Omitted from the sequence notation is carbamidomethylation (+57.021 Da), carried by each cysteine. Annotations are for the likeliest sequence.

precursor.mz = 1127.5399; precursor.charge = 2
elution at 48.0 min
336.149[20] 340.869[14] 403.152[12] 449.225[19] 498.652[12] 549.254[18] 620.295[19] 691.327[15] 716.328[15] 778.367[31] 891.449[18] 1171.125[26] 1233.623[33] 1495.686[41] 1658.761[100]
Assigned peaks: 549.25: y_5, 620.30: y_6 +A, 691.33: y_7 +A, 778.37: y_8 +S, 891.45: y_9 +I, 1495.69: y_14, 1658.76: y_15 +Y
Best match: STFLFYDFDNLISAAASEDK [good, 90%]
PTMs: none
Chemical formula: C103H148N22O35
Error: +7.8 ppm
Explained intensity: 62%
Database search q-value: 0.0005
Neutral mass: 2253.065 Da
Order not fixed by the main ion series: S1-F5, D7-L11, A16-K20

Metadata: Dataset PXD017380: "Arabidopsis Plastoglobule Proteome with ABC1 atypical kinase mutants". Origin (species): Arabidopsis thaliana. The sample: strain: Col-0; time: 2.5 weeks growth; medium: soil, 16 hour photoperiod. The protease used was trypsin. These spectra were measured on Q Exactive.